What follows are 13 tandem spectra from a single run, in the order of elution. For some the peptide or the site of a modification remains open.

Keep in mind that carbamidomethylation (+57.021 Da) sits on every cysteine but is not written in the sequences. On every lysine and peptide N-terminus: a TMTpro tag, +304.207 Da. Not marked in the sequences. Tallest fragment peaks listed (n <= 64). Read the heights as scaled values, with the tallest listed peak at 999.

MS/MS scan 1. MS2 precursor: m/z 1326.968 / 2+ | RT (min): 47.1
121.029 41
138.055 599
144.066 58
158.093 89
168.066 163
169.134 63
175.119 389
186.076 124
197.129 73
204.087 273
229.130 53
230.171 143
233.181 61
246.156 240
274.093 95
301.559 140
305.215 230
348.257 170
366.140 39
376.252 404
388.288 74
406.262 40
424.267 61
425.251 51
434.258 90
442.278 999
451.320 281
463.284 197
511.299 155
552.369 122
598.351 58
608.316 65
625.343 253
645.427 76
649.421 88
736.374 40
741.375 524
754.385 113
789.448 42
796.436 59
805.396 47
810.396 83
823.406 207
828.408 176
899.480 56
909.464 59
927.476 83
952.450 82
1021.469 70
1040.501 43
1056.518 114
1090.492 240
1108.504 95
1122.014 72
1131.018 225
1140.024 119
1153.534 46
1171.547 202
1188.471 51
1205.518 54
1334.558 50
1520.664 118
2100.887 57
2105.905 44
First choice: ASYDSVEDS[+79.9663]S[+79.9663]ES[+79.9663]ENS[+79.9663]PVAR - 95%
PTMs: phosphorylation on S9, phosphorylation on S10, phosphorylation on S12 and phosphorylation on S15 | Bonds covered: 10 of 18
Fragment ions:
y1	175.119
y2	246.156
y4	442.278
b1	376.252
b2	463.284
b4	741.375
b5	828.408
b6	927.476
b7	1056.518
b8	1171.547
y1-NH3	158.093
y2-NH3	229.130
y4-H2O	424.267
y4-NH3	425.251
y5-H3PO4	511.299
y6-H3PO4	625.343
y7-H3PO4	754.385
b5-H2O	810.396
b6-H2O	909.464
b8-H2O	1153.534
a1	348.257
a3	598.351
a6	899.480
internal PV-CO	169.134
internal PV	197.129
whole tag	305.215

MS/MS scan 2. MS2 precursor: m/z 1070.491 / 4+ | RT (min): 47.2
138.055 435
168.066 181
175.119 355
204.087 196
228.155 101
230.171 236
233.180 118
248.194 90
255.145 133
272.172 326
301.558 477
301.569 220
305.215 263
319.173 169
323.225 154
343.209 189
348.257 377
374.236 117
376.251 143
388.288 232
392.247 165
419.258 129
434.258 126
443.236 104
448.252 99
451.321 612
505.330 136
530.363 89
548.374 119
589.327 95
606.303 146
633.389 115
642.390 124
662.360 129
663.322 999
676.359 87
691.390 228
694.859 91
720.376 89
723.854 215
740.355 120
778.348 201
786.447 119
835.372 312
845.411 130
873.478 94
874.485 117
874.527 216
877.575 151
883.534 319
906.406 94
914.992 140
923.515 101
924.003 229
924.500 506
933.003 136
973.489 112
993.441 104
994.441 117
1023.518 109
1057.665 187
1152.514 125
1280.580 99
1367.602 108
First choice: ST[+79.9663]EQVAAFCRSLHEM[+15.9949]SPSDSSPSPQDATSPQLATTR picked at isotope +2 - 25% or STEQVAAFCRSLHEM[+15.9949]S[+79.9663]PSDSSPSPQDATSPQLATTR picked at isotope +2 - 5% or S[+79.9663]TEQVAAFCRSLHEM[+15.9949]SPSDSSPSPQDATSPQLATTR picked at isotope +2 - 5% or something else - 65%
Fragment ions under the best match:
y1	175.119
y4	448.252
y7	786.447
y8	873.478
b1	392.247
whole tag	305.215
y8 13C	874.485

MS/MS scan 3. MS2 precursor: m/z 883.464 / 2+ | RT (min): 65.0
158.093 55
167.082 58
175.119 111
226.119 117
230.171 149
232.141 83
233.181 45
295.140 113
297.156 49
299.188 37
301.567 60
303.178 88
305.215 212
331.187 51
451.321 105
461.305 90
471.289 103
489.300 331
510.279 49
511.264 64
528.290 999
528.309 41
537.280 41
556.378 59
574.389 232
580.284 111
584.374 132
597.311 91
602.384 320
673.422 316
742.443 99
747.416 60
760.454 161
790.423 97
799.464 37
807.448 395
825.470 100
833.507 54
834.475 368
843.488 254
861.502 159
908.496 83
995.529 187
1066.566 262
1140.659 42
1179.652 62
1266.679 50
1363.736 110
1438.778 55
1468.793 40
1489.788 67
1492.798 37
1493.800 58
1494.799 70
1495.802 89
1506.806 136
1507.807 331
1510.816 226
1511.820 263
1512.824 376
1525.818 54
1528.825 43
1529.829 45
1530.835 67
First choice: PSIASTPLS[+79.9663]PQAGR - 99%
PTMs: phosphorylation on S9 | Bonds covered: 9 of 13
Fragment ions:
y1	175.119
y2	232.141
y3	303.178
y5	528.290
b2	489.300
b3	602.384
b4	673.422
b5	760.454
b6	861.502
y1-NH3	158.093
y5-NH3	511.264
y6-H3PO4	597.311
y8-H3PO4	807.448
y9-H3PO4	908.496
y10-H3PO4	995.529
y11-H3PO4	1066.566
y12-H3PO4	1179.652
y13-H3PO4	1266.679
b2-H2O	471.289
b3-H2O	584.374
b5-H2O	742.443
b6-H2O	843.488
b9-H3PO4	1140.659
a2	461.305
a3	574.389
a6	833.507
precursor-H3PO4++	834.475
internal PQ	226.119
internal PQA	297.156
whole tag	305.215

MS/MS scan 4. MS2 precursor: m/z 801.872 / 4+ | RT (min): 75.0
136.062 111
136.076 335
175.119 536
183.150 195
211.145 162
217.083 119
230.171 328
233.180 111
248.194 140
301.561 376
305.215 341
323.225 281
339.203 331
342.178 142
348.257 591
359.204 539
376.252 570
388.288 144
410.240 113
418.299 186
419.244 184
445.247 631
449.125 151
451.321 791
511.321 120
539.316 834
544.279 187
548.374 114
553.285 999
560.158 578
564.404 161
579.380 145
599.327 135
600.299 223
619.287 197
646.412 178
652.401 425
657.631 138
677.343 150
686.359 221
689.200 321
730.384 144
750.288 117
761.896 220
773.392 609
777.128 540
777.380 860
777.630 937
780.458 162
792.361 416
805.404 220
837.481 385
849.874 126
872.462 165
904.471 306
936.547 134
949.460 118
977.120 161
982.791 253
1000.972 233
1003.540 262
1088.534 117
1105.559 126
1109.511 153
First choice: AYLQGVAEDRDYMS[+79.9663]DSEVSSTRPSR picked at isotope +1 - 98%
PTMs: phosphorylation on S14 | Bonds covered: 11 of 24
Fragment ions:
y1	175.119
y3	359.204
y8++	445.247
y10	1105.559
y10++	553.285
b1	376.252
b2	539.316
b3	652.401
b4	780.458
b5	837.481
b6	936.547
b11++	761.896
y3-NH3	342.178
y5-NH3	599.327
y6-NH3	686.359
y7-NH3	773.392
y8-NH3	872.462
y10-NH3	1088.534
y10-H2O++	544.279
y14-H3PO4++	792.361
y15-H3PO4++	849.874
b15-H3PO4++	1000.972
a1	348.257
a2	511.321
precursor-H3PO4++++	777.128
internal SE	217.083
Y immonium	136.076
whole tag	305.215
precursor-H3PO4++++ 13C	777.380
precursor-H3PO4++++ 13C2	777.630

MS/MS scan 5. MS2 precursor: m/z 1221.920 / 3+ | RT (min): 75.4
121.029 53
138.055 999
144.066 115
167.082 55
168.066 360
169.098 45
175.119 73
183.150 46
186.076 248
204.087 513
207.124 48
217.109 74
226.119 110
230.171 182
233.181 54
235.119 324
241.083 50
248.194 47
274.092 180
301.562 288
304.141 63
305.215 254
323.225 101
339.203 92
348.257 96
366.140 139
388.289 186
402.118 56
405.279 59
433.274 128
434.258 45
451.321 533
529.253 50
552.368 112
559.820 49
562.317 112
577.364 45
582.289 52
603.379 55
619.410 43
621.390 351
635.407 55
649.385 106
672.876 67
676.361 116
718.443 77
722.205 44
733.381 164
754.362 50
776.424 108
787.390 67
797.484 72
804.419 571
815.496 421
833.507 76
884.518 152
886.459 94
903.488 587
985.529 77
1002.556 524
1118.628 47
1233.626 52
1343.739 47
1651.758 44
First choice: QENGAVVPLQAGDGEEGPAPQPHS[+79.9663]PPS[+79.9663]TK picked at isotope +1 - 75% or QENGAVVPLQAGDGEEGPAPQPHS[+79.9663]PPST[+79.9663]K picked at isotope +1 - 15%
Fragment ions under the best match:
y1	451.321
y2	552.368
b1	433.274
b2	562.317
b3	676.361
b4	733.381
b5	804.419
b6	903.488
b7	1002.556
y3-H3PO4	621.390
y4-H3PO4	718.443
y5-H3PO4	815.496
b5-NH3	787.390
b6-NH3	886.459
b7-NH3	985.529
a1	405.279
a5	776.424
internal GPA	226.119
internal PLQ	339.203
internal PHS[+79.9663]	402.118
internal PLQAGD	582.289
whole tag	305.215

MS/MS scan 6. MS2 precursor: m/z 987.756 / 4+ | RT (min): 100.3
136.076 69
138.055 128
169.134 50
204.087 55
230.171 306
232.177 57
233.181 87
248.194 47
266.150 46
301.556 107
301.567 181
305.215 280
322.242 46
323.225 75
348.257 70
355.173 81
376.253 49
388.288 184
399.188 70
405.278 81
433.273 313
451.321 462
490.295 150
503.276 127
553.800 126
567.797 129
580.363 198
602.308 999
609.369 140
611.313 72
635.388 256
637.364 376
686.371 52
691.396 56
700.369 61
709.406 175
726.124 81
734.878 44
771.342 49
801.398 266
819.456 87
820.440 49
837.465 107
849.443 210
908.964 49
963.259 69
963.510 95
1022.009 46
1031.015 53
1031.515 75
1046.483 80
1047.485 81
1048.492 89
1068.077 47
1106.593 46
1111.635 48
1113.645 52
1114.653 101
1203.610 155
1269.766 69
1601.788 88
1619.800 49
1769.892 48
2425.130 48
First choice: QGFPDRES[+79.9663]PVSDLTSTGLYQDKQEEK picked at isotope +1 - 99%
PTMs: phosphorylation on S8 | Bonds covered: 12 of 25
Fragment ions:
y1	451.321
y2	580.363
y3	709.406
y4	837.465
y5	1269.766
y5++	635.388
y13++	1068.077
b1	433.273
b2	490.295
b3	637.364
b5	849.443
b6++	503.276
b7++	567.797
b23++	1619.800
y3-H2O	691.396
y4-H2O	819.456
y4-NH3	820.440
b8-H3PO4	1203.610
b8-H3PO4++	602.308
b10-H3PO4++	700.369
b12-H3PO4	1601.788
b12-H3PO4++	801.398
b17-H3PO4++	1031.015
a1	405.278
a3	609.369
internal PVSD	399.188
Y immonium	136.076
whole tag	305.215
b17-H3PO4++ 13C	1031.515

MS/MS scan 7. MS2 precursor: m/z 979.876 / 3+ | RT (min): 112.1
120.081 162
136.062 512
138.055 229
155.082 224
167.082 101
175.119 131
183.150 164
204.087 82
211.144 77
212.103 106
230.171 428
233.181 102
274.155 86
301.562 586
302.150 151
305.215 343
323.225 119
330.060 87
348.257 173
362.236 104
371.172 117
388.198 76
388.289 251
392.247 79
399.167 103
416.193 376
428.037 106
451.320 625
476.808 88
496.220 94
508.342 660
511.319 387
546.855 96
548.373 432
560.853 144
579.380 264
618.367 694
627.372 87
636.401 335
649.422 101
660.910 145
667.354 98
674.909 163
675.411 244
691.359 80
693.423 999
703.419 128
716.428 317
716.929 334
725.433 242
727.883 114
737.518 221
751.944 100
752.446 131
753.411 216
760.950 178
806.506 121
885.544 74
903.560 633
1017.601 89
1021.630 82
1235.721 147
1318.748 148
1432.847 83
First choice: KSQS[+79.9663]VDITAPGFNPLGGAGK picked at isotope +1 - 98%
PTMs: phosphorylation on S4 | Bonds covered: 12 of 19 | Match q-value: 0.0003
Fragment ions:
y1	451.320
y2	508.342
y3	579.380
y4	636.401
y5	693.423
y6	806.506
y7	903.560
y8	1017.601
y11	1318.748
b1	737.518
b3++	476.808
b6++	667.354
b4-H3PO4	1021.630
b4-H3PO4++	511.319
b5-H3PO4++	560.853
b6-H3PO4	1235.721
b6-H3PO4++	618.367
b7-H3PO4++	674.909
b8-H3PO4++	725.433
b9-H3PO4++	760.950
internal PG	155.082
internal PL-CO	183.150
internal PL	211.144
internal NP	212.103
internal PGF	302.150
internal PGFN	416.193
F immonium	120.081
whole tag	305.215
b7-H3PO4++ 13C	675.411

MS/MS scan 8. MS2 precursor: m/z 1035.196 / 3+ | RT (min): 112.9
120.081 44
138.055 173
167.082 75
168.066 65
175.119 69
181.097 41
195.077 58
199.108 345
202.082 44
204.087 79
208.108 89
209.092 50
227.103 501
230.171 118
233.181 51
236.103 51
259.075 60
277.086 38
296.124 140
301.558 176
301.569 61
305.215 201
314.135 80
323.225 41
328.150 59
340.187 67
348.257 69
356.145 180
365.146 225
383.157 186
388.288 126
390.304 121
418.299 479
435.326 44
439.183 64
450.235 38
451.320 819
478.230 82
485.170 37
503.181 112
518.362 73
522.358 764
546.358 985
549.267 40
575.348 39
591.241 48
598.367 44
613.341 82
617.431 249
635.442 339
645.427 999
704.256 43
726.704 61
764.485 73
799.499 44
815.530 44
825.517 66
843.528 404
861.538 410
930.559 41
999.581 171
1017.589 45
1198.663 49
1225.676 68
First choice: LQVPTPEEM[+15.9949]SNLTPESS[+79.9663]PELAK picked at isotope +2 - 90% or LQVPTPEEM[+15.9949]SNLTPES[+79.9663]SPELAK picked at isotope +2 - 5%
PTMs: oxidation on M9 and phosphorylation on S17 | Bonds covered: 10 of 21
Fragment ions under the best match:
y1	451.320
y2	522.358
y3	635.442
y4	764.485
y5	861.538
b1	418.299
b2	546.358
b3	645.427
b5	843.528
b8	1198.663
y6-H3PO4	930.559
y7-H3PO4	1017.589
b5-H2O	825.517
a1	390.304
a2	518.362
a3	617.431
a5	815.530
internal PT-H2O	181.097
internal PT	199.108
internal SN	202.082
internal PE-H2O	209.092
internal PE	227.103
internal EM[+15.9949]-H2O	259.075
internal EM[+15.9949]	277.086
internal PES-H2O	296.124
internal PES	314.135
internal TPE	328.150
internal PEL	340.187
internal PEE	356.145
internal PEEM[+15.9949]	503.181
internal PEEM[+15.9949]SN	704.256
whole tag	305.215

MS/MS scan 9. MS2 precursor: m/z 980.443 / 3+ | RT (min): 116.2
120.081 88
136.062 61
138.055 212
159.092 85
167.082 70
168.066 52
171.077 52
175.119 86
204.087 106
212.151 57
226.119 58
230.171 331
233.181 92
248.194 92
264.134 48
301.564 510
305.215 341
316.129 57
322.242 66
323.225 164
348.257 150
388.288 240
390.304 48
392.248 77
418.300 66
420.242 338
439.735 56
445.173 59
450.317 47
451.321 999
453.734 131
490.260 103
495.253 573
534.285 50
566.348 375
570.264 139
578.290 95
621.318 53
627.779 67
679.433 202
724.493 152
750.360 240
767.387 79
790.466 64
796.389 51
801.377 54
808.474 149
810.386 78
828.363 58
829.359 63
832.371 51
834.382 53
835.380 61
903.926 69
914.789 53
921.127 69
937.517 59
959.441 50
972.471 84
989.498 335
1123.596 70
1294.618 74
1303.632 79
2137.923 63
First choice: DNSERT[+79.9663]PSFT[+79.9663]SEWEEIDK picked at isotope +1 - 40% or DNSERT[+79.9663]PSFTS[+79.9663]EWEEIDK picked at isotope +1 - 35% or DNSERT[+79.9663]PS[+79.9663]FTSEWEEIDK picked at isotope +1 - 20%
Fragment ions under the best match:
y1	451.321
y2	566.348
y3	679.433
y4	808.474
y5	937.517
y6	1123.596
y10++	834.382
b1	420.242
b2	534.285
b3	621.318
b4	750.360
b5++	453.734
y4-H2O	790.466
b6-H3PO4	989.498
b6-H3PO4++	495.253
a1	392.248
internal EW	316.129
internal EWE	445.173
F immonium	120.081
W immonium	159.092
whole tag	305.215

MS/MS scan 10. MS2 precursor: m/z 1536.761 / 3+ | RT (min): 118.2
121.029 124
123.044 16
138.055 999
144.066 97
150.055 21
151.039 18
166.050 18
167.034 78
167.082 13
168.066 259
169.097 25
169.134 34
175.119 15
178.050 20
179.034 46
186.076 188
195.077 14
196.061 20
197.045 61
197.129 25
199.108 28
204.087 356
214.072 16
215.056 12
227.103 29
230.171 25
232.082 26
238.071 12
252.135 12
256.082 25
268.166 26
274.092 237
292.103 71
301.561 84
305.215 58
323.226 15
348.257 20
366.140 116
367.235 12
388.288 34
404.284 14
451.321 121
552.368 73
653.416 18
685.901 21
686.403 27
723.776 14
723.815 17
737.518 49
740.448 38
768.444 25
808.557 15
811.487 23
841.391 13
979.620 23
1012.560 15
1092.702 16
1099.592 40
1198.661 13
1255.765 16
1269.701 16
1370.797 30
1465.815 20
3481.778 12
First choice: KAGNLYDIS[+79.9663]EDN[+0.9840]S[+79.9663]LQELDQPAAPVAVSSNASTTK picked at isotope +1 - 40% or KAGNLYDIS[+79.9663]EDNS[+79.9663]LQELDQPAAPVAVSSNASTTK picked at isotope +2 - 15% or KAGNLYDIS[+79.9663]EDNS[+79.9663]LQELDQ[+0.9840]PAAPVAVSSNASTTK picked at isotope +1 - 15% or KAGNLYDIS[+79.9663]EDNS[+79.9663]LQ[+0.9840]ELDQPAAPVAVSSNASTTK picked at isotope +1 - 15%
Fragment ions under the best match:
y1	451.321
y2	552.368
y3	653.416
y4	740.448
y5	811.487
y7	1012.560
y8	1099.592
y9	1198.661
y10	1269.701
y12	1465.815
b1	737.518
b2	808.557
b4	979.620
b5	1092.702
b6	1255.765
b7	1370.797
b7++	685.901
whole tag	305.215
b7++ 13C	686.403

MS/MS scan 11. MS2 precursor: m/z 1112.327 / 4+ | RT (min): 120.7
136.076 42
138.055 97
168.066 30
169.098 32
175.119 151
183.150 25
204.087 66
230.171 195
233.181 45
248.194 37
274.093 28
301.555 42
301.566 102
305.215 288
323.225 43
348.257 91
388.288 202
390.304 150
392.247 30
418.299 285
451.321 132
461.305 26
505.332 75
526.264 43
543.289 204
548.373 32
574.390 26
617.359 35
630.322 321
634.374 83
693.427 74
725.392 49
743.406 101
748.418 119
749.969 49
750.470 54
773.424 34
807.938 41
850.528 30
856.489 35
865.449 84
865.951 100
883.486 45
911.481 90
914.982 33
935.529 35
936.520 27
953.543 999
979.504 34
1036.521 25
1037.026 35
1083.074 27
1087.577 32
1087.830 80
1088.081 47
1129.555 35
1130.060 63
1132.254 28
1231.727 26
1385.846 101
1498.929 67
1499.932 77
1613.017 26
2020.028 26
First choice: ISENYSDKS[+79.9663]DVENADESSSSILKPLISPAAER picked at isotope +2 - 80% or ISENYS[+79.9663]DKSDVENADESSSSILKPLISPAAER picked at isotope +2 - 15%
Fragment ions under the best match:
y1	175.119
y5	543.289
y6	630.322
y7	743.406
y8	856.489
y9	953.543
y10	1385.846
y10++	693.427
y11	1498.929
y11++	749.969
b1	418.299
b2	505.332
b3	634.374
b4	748.418
b5	911.481
b8++	773.424
y5-NH3	526.264
y7-H2O	725.392
y9-H2O	935.529
y9-NH3	936.520
b9-H3PO4++	807.938
b10-H3PO4++	865.449
b11-H3PO4++	914.982
b12-H3PO4++	979.504
b13-H3PO4++	1036.521
b15-H3PO4++	1129.555
a1	390.304
a5	883.486
internal PA	169.098
Y immonium	136.076
whole tag	305.215
y11++ 13C	750.470
b10-H3PO4++ 13C	865.951
b13-H3PO4++ 13C	1037.026
b15-H3PO4++ 13C	1130.060
y11 13C	1499.932

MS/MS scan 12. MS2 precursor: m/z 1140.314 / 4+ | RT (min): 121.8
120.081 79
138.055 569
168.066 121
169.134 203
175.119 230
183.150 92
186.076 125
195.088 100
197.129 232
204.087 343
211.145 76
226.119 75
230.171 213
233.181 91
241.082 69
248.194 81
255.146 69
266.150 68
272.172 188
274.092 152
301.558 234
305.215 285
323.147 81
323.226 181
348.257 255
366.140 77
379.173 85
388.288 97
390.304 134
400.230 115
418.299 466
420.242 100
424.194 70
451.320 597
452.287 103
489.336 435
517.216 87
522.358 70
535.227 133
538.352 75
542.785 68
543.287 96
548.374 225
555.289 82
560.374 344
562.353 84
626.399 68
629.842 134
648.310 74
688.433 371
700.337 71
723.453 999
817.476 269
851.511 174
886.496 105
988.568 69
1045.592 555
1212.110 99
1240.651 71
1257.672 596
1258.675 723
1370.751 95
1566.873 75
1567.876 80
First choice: LAAQES[+79.9663]S[+79.9663]EAEDVTVDRGPVAQLSSSPVLPN[+0.9840]GHQPLLQPR - 90%
PTMs: phosphorylation on S6, phosphorylation on S7 and deamidation on N30 | Bonds covered: 16 of 38
Fragment ions:
y1	175.119
y2	272.172
y3	400.230
y5	626.399
y6	723.453
y7	851.511
y8	988.568
y9	1045.592
y11	1257.672
y12	1370.751
y14	1566.873
b1	418.299
b2	489.336
b3	560.374
b4	688.433
b5	817.476
y2-NH3	255.146
y11-NH3	1240.651
b6-H3PO4	886.496
a1	390.304
internal PV-CO	169.134
internal LP-CO	183.150
internal GH	195.088
internal PV	197.129
internal LP	211.145
internal QP	226.119
internal GHQ	323.147
internal QPLL	452.287
internal PN[+0.9840]GHQ	535.227
whole tag	305.215
y11 13C	1258.675
y14 13C	1567.876

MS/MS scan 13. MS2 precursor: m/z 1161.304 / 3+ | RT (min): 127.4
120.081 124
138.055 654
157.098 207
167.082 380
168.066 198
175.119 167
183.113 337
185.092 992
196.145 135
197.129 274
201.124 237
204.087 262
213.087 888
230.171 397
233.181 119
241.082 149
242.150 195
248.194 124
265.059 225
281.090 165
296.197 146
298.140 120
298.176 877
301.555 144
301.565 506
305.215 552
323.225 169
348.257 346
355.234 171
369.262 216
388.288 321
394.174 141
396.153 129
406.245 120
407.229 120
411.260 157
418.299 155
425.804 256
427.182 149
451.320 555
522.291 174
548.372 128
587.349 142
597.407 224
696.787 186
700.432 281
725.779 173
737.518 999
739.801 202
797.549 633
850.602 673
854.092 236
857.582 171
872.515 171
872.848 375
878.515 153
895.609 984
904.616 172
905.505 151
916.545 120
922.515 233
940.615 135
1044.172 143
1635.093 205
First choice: KLPTLKLT[+79.9663]PAEEESNSLQLLS[+79.9663]P picked at isotope +1 - 85% or something else - 15%
PTMs: phosphorylation on T8 and phosphorylation on S21 | Bonds covered: 5 of 21
Fragment ions:
y3	396.153
b1	737.518
b1++	369.262
b2	850.602
b2++	425.804
b6++	797.549
b7++	854.092
y2-H3PO4	185.092
y2-H2O	265.059
y3-H3PO4	298.176
y4-H3PO4	411.260
b8-H3PO4++	895.609
b11-H3PO4++	1044.172
internal PAE	298.140
internal LQL	355.234
internal LLS[+79.9663]	394.174
internal PAEE	427.182
internal PTLKL	857.582
whole tag	305.215

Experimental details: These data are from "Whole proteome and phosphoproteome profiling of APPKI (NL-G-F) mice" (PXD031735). The biological source of the sample is Mus musculus. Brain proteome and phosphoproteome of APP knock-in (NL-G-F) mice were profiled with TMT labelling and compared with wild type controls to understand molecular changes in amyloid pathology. Brains lysed, digested, labeled with 16 TMT tags and pooled; basic pH RP fractionation, 95% phosphopeptide enrichment and 5% whole proteome; nano-LC 2.5 h (proteome) or 4 h (phospho) gradient on Q Exactive HF. Experimental condition: material: brain. Proteins were subjected to digestion with trypsin. Peptides were fragmented with HCD and the spectra were recorded on Q Exactive HF.